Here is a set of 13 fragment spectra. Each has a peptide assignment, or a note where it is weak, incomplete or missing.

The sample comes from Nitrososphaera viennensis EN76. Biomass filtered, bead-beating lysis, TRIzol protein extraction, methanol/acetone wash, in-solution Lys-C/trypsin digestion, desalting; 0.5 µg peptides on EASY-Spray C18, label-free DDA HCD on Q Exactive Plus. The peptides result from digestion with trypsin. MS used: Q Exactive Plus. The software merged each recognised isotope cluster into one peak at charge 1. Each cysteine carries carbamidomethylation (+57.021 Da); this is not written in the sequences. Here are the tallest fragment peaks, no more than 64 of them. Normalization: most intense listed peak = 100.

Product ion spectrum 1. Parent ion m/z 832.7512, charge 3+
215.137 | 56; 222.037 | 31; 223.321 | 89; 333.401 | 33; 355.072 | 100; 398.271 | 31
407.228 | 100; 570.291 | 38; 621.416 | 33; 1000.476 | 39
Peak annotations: 407.228 -> y3; 1000.476 -> y8; 570.291 -> y4
Proposed peptide: GLQSIIDEVGEIEIETAEYPYK
How sure: 0.60
Runners-up: n/a

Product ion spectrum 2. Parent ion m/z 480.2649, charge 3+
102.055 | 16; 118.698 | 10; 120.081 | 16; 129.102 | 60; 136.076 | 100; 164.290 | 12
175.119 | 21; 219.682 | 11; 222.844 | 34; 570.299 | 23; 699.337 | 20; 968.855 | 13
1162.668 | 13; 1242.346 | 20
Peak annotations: 570.299 -> y4; 175.119 -> y1; 699.337 -> y5; 120.081 -> Imm-F; 102.055 -> Imm-E
Proposed peptide: NLREKVETFFR
How sure: 0.90
Runners-up: n/a
Precursor mass error: +0.0 ppm

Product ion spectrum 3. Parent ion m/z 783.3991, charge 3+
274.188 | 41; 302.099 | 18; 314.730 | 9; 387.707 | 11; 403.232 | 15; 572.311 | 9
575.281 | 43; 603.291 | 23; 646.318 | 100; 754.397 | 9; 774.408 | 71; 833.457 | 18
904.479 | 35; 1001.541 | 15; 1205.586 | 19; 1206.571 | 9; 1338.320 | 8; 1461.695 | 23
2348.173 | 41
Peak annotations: 646.318 -> y6; 774.408 -> y7; 575.281 -> y5; 274.188 -> y2; 904.479 -> b8; 1461.695 -> b14; 603.291 -> b11 2+; 1205.586 -> b11; 302.099 -> int(GED); 833.457 -> b7; 1001.541 -> y9; 403.232 -> y3; 387.707 -> y7 2+; 572.311 -> y11 2+
Proposed peptide: VSDRVYIAGEDAANLKAGDEVR
How sure: 0.90
Runners-up: n/a
Precursor mass error: -0.6 ppm

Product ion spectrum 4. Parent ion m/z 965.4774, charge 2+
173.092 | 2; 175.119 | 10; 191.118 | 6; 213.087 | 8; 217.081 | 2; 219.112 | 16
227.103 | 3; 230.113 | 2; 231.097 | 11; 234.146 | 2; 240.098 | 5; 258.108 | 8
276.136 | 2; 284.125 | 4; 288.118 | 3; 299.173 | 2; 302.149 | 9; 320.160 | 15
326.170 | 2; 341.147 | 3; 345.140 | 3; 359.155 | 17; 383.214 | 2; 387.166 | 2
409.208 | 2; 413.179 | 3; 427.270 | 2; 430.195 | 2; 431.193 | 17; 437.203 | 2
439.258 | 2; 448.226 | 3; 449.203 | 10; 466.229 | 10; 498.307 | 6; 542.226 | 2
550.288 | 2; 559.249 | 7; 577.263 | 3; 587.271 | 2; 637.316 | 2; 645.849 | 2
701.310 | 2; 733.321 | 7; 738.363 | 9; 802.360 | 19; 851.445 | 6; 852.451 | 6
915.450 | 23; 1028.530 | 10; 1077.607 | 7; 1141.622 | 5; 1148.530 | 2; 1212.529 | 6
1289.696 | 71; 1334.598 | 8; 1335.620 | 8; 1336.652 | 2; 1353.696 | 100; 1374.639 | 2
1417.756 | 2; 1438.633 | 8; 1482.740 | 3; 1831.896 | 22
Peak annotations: 1353.696 -> y12; 1289.696 -> y12-CH4SO; 915.450 -> y8; 802.360 -> y7; 359.155 -> int(TEQ); 431.193 -> b4-H2O; 219.112 -> b2; 320.160 -> b3; 231.097 -> int(TE); 1028.530 -> y9; 175.119 -> y1; 449.203 -> b4; 738.363 -> y7-CH4SO; 302.149 -> b3-H2O; 258.108 -> int(EQ); 213.087 -> int(PD); 559.249 -> b5-H2O; 852.451 -> y8-CH4SO isotope; 851.445 -> y8-CH4SO; 191.118 -> a2; 240.098 -> int(EQ-H2O); 1141.622 -> y10; 577.263 -> b5; 341.147 -> int(QPD); 1336.652 -> y12-NH3; 326.170 -> int(PDL); 1417.756 -> y13-CH4SO; 439.258 -> int(PDLI); 430.195 -> int(ATEQ); 383.214 -> y3; 637.316 -> y6-CH4SO; 701.310 -> y6; 230.113 -> int(EQ-CO); 587.271 -> y5; 173.092 -> int(AT)
Proposed peptide: FATEQPDLILTNGM(+15.99)AHR
How sure: 0.99
Runners-up: n/a
Precursor mass error: -0.6 ppm

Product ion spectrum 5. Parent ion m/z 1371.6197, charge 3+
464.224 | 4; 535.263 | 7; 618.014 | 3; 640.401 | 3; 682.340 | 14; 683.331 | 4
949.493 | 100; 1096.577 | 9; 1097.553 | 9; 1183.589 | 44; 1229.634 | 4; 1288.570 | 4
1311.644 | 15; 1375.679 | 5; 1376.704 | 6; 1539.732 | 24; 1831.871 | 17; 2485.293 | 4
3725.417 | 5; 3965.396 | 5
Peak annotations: 949.493 -> y9; 1183.589 -> y11; 1539.732 -> y16; 1831.871 -> y18; 1311.644 -> y13; 682.340 -> y6; 1096.577 -> y10; 535.263 -> y5; 1375.679 -> b13; 464.224 -> y4
Proposed peptide: VTHTGTTQSTTLFSYCSDFFYEGGNGASFPGLFASMAR
How sure: 0.90
Runners-up: n/a
Precursor mass error: +0.4 ppm

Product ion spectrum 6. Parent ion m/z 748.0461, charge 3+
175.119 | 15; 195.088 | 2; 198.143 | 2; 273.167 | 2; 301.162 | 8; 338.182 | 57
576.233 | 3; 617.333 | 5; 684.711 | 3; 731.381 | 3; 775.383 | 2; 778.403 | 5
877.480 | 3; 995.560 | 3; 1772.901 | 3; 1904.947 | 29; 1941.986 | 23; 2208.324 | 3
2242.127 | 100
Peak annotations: 2242.127 -> prec; 338.182 -> y2; 1904.947 -> b17; 1941.986 -> y16; 175.119 -> y1; 301.162 -> b3; 778.403 -> y6; 617.333 -> y10 2+; 877.480 -> y7; 731.381 -> b7; 273.167 -> a3
Proposed peptide: GSRPAYVYDRAEVITPEYR
How sure: 0.90
Runners-up: n/a
Precursor mass error: -0.6 ppm

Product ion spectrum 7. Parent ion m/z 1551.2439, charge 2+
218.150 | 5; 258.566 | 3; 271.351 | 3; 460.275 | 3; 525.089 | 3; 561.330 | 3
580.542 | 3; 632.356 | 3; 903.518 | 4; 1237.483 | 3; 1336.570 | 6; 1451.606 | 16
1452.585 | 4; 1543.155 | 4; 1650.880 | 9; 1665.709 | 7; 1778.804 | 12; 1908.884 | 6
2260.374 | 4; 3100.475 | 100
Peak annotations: 1451.606 -> b13; 1778.804 -> b16; 1650.880 -> y15; 1665.709 -> b15; 1336.570 -> b12; 218.150 -> y2; 903.518 -> y9; 632.356 -> y6; 561.330 -> y5; 1237.483 -> b11; 460.275 -> y4
Proposed peptide: DTFGESARDEEVDTLLEQYGLTATEIAK
How sure: 0.90
Runners-up: n/a
Precursor mass error: +0.3 ppm

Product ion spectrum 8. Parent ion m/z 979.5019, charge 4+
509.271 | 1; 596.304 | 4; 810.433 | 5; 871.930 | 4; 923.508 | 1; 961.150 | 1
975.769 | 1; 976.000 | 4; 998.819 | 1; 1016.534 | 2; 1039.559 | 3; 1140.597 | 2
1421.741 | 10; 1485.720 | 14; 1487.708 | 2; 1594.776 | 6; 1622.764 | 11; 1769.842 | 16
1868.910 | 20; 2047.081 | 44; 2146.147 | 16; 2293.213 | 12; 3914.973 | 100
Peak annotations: 3914.973 -> prec; 2047.081 -> y19; 1868.910 -> b15; 1769.842 -> b14; 2146.147 -> y20; 1485.720 -> b12; 2293.213 -> y21; 1622.764 -> b13; 1594.776 -> a13; 810.433 -> y7; 596.304 -> y5; 1140.597 -> b9; 509.271 -> y4; 923.508 -> y8
Proposed peptide: IWNADRVWVTEDHFVPAADRVSAENIITLSNFTK
How sure: 0.90
Runners-up: n/a
Precursor mass error: +0.9 ppm

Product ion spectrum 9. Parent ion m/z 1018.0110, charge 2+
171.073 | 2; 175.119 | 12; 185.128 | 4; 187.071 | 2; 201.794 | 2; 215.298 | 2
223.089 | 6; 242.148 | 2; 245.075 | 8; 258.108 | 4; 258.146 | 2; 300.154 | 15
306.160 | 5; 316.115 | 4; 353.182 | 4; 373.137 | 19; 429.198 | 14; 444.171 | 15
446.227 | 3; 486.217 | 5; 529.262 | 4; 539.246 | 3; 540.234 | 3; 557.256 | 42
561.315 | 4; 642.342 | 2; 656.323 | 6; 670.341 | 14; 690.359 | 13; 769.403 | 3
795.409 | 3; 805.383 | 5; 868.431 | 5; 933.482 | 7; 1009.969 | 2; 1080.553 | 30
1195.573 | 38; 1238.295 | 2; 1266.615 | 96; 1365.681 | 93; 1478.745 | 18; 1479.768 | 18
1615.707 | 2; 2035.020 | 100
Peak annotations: 2035.020 -> prec; 1266.615 -> y11; 1365.681 -> y12; 557.256 -> b5; 1195.573 -> y10; 1080.553 -> y9; 373.137 -> int(DEQ); 300.154 -> b3; 444.171 -> int(ADEQ); 670.341 -> b6; 429.198 -> b4; 690.359 -> y6; 175.119 -> y1; 245.075 -> int(DE); 933.482 -> y8; 306.160 -> y2; 486.217 -> int(DEQI); 805.383 -> y7; 868.431 -> y15 2+; 316.115 -> int(ADE); 258.108 -> int(EQ); 529.262 -> a5; 185.128 -> b2; 561.315 -> y5; 540.234 -> b5-NH3; 769.403 -> b7; 539.246 -> b5-H2O; 795.409 -> y14-NH3 2+; 187.071 -> int(AD); 642.342 -> a6; 242.148 -> int(QI)
Proposed peptide: IADEQIVADFKDEAAIMR
How sure: 0.99
Runners-up: n/a
Precursor mass error: -0.9 ppm

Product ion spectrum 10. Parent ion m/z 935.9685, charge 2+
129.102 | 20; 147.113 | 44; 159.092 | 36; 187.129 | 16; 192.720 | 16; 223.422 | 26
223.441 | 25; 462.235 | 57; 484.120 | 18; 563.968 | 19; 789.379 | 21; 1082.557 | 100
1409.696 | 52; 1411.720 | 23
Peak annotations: 1082.557 -> b11; 462.235 -> y3; 1409.696 -> b14; 147.113 -> y1; 159.092 -> Imm-W; 789.379 -> y6; 129.102 -> y1-H2O
Proposed peptide: ISELGGRAPSNPTEWEK
How sure: 0.60
Runners-up: n/a

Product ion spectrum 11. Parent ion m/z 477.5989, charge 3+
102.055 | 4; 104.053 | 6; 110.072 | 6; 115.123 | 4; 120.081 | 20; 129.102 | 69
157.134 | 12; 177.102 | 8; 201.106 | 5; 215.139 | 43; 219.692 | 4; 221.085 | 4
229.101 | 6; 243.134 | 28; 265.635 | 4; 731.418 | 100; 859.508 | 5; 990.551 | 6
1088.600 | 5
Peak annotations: 731.418 -> y6; 215.139 -> a2; 243.134 -> b2; 120.081 -> Imm-F; 104.053 -> Imm-M; 229.101 -> int(PM); 990.551 -> y8; 859.508 -> y7; 201.106 -> int(PM-CO); 102.055 -> Imm-E
Proposed peptide: IETPMKPQFIAR
How sure: 0.90
Runners-up: n/a
Precursor mass error: -0.2 ppm

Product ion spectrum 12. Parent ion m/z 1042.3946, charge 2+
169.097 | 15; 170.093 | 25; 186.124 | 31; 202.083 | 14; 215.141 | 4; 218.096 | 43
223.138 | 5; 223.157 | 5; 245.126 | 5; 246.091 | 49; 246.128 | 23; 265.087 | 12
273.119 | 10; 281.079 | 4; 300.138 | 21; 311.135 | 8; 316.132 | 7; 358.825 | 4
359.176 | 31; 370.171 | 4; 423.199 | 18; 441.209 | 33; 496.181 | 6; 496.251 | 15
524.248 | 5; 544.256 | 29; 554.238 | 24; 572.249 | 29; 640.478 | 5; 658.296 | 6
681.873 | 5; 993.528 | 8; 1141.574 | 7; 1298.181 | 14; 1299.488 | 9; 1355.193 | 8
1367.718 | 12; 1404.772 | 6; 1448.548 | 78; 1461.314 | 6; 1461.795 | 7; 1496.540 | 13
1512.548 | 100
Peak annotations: 1512.548 -> y17; 1448.548 -> y17-CH4SO; 246.091 -> int(GGM); 441.209 -> b6; 544.256 -> a7; 572.249 -> b7; 554.238 -> b7-H2O; 300.138 -> int(PAM); 423.199 -> b6-H2O; 202.083 -> b3; 265.087 -> y2; 273.119 -> b4; 245.126 -> a4; 370.171 -> b5
Proposed peptide: SGGAPAMPPGGGMGGGM(+15.99)GGMGMDM
How sure: 0.25
Runners-up: SGGAPAMPPGGGM(+15.99)GGGMGGMGMDM (prob. 0.25); SGGAPAMPPGGGMGGGMGGM(+15.99)GMDM (prob. 0.25); SGGAPAMPPGGGMGGGMGGMGM(+15.99)DM (prob. 0.15)
The peaks do not settle the modification site.

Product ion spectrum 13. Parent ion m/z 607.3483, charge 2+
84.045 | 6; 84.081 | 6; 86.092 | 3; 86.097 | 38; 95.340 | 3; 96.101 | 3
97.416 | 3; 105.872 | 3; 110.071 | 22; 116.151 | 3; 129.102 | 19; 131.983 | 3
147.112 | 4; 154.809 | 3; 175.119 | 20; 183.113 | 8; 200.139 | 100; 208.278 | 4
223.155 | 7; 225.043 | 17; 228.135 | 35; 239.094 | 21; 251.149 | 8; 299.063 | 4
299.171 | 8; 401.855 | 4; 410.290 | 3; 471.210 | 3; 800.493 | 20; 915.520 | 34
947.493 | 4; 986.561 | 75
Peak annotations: 200.139 -> a2; 986.561 -> y9; 86.097 -> Imm-L/I; 228.135 -> b2; 915.520 -> y8; 800.493 -> y7; 175.119 -> y1; 299.171 -> b3; 84.081 -> Imm-K-NH3
Proposed peptide: NLADGVDILKR
How sure: 0.90
Runners-up: n/a
Precursor mass error: -0.5 ppm